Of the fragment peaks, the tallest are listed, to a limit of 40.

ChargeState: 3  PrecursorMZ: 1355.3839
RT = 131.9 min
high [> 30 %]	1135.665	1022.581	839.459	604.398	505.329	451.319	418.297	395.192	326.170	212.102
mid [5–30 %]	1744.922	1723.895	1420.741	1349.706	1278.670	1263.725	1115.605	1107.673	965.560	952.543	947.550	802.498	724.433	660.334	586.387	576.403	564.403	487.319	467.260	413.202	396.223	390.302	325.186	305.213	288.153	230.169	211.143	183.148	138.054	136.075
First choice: (+304.21)-LSVPTYGLQC(+57.02)TQAAPLDSIPNLAAYYIDC(+57.02)IK(+304.21)
Confidence: 0.99
Mods: a TMTpro tag on the N-terminus, carbamidomethylation on C10, carbamidomethylation on C29 and a TMTpro tag on K31
Elemental formula: C171[13C]14H293N39[15N]4O54S2
Calculated mass: 4063.1296 Da
Error: +0.1 ppm
Bonds covered: 19 of 30
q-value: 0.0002
Source protein: Fatty acid synthase (Fasn, P19096)
Protein positions: 2257-2287
Taxon: Mus musculus
Order not shown by the fragments: P4-T5, C10-A13, A14-I19, P20-L22
Peak labels:
ion	m/z
b3	604.398
b2	505.329
b7	1022.581
y1	451.319
b1	418.297
b8	1135.665
internal PLD	326.170
internal PN	212.102
y4	839.459
y3	724.433
b3-H2O	586.387
internal IPN	325.186
b6	965.560
a3	576.403
b5	802.498
internal PL-CO	183.148
internal PLDS	413.202
y5	952.543
y6	1115.605
b9	1263.725
y12	1744.922
b6-H2O	947.550
tag ion	305.213
imm. Y	136.075
b2-H2O	487.319
y2	564.403
internal PNLAA	467.260
y7	1278.670
b13	1723.895
internal PL	211.143
internal PNLA	396.223
y8	1349.706
internal PTYGLQ	660.334
a1	390.302
y9	1420.741
a8	1107.673

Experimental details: The material is from Mus musculus. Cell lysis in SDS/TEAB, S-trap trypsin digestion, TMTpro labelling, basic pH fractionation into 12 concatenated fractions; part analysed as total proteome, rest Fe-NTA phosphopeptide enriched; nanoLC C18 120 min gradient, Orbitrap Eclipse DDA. Recorded for this sample: material: chondrocytes; extract: total protein (unenriched); fraction: 03. Proteins were subjected to digestion with trypsin.